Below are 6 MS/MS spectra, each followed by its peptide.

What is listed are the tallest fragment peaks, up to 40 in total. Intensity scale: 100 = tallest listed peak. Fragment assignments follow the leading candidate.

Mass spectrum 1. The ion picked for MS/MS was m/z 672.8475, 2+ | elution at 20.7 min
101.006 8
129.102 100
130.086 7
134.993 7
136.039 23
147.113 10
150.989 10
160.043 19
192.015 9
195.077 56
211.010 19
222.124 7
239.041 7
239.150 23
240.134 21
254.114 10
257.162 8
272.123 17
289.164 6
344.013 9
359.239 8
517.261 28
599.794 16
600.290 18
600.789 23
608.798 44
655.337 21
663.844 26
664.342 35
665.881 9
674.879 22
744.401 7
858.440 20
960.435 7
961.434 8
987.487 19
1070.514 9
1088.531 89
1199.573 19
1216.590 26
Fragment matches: 129.10 (y1-H2O); 130.09 (y1-NH3); 147.11 (y1); 239.15 (b2-H2O); 240.13 (b2-NH3); 257.16 (b2); 517.26 (y5); 599.79 (b11++); 600.29 (y11-NH3++); 600.79 (y11-NH3++ isotope); 608.80 (y11++); 663.84 (prec-H2O++); 664.34 (prec-NH3++); 744.40 (y7); 858.44 (y8); 987.49 (y9); 1070.51 (y10-H2O); 1088.53 (y10); 1199.57 (y11-NH3); 1216.59 (y11)
First choice: KQTENARPSGEK (99%)

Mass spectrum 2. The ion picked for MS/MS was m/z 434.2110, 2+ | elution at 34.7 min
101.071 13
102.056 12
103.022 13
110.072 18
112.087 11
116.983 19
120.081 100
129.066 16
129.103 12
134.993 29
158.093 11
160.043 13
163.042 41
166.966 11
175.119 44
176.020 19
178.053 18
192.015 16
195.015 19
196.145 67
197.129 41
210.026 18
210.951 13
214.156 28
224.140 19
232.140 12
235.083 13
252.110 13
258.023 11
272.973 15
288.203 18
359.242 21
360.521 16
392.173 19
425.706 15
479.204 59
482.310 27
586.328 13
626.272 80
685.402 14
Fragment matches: 101.07 (a1); 112.09 (imm(R-NH3)); 120.08 (imm(F)); 158.09 (y1-NH3); 175.12 (y1); 214.16 (a2); 224.14 (b2-H2O); 232.14 (y2); 392.17 (y3); 479.20 (y4); 626.27 (y5)
First choice: QIFSC[Carbamidomethyl]GR (99%)

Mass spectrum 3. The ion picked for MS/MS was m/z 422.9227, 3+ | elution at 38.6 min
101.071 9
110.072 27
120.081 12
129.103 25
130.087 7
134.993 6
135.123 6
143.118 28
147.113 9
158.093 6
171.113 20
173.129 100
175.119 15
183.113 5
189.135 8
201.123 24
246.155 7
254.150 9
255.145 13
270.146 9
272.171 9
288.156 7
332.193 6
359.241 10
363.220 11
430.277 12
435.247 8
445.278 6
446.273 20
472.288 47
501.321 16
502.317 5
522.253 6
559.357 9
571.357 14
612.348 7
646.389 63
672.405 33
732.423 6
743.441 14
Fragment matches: 110.07 (imm(H)); 129.10 (y1-H2O); 130.09 (y1-NH3); 147.11 (y1); 201.12 (y2-NH3); 332.19 (y3); 435.25 (y8++); 445.28 (y4); 732.42 (y7)
First choice: KLGVHSSILNAK (90%)

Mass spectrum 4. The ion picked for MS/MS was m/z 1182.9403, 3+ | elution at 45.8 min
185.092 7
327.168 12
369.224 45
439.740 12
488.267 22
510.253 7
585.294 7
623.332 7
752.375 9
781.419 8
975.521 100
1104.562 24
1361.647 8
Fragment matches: 185.09 (internal-PS); 369.22 (y3); 439.74 (y8++); 488.27 (y9++); 510.25 (internal-PSPVE); 585.29 (y5); 623.33 (b6); 752.38 (b7); 781.42 (y7); 975.52 (y9); 1104.56 (y10); 1361.65 (y12)
First choice: ELPSPVEPAQIEVAQTAPTQVQEEPPPVSEPPR (90%)

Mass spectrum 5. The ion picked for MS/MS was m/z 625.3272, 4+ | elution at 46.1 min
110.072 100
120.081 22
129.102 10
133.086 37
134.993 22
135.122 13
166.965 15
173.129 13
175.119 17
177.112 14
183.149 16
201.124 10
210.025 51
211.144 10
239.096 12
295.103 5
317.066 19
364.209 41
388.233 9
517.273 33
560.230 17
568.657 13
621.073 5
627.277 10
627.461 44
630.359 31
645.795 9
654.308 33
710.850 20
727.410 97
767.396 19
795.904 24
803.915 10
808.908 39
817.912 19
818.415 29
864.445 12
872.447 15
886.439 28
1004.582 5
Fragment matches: 110.07 (imm(H)); 175.12 (y1); 183.15 (internal-PL-CO); 211.14 (internal-PL); 364.21 (y6++); 388.23 (y3); 517.27 (y4); 568.66 (y14+++); 621.07 (prec-NH3++++); 630.36 (y5); 645.80 (b11-NH3++); 654.31 (b11++); 710.85 (b12++); 727.41 (y6); 767.40 (b13++); 808.91 (b14-H2O++); 817.91 (b14++); 818.42 (b14++ isotope); 886.44 (b15++)
First choice: RGHGEEEQRLDLITHPLENVR (99%)

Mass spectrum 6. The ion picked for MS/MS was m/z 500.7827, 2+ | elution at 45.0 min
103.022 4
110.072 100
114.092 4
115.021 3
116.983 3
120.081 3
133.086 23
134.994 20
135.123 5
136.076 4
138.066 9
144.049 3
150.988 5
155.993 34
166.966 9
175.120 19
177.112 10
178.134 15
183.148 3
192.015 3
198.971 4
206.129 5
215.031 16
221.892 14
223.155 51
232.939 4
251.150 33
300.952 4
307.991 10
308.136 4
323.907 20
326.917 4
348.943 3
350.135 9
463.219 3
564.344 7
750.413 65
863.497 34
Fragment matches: 110.07 (imm(H)); 136.08 (imm(Y)); 175.12 (y1); 223.16 (a2); 251.15 (b2); 350.14 (internal-GEY); 463.22 (internal-LGEY); 564.34 (y4); 750.41 (y6); 863.50 (y7)
First choice: HLGEYLLR (90%)

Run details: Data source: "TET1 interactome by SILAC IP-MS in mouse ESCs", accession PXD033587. Source organism: Mus musculus. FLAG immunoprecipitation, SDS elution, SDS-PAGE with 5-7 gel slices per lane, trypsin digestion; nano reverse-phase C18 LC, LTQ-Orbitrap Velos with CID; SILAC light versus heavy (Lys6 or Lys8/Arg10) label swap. Conditions of this sample: material: embryonic stem cells; silac mix: Tet1 FLAG IP (light) vs empty vector IP (heavy). The proteins were cleaved with trypsin. Acquisition details: instrument LTQ Orbitrap Velos, fragmentation HCD.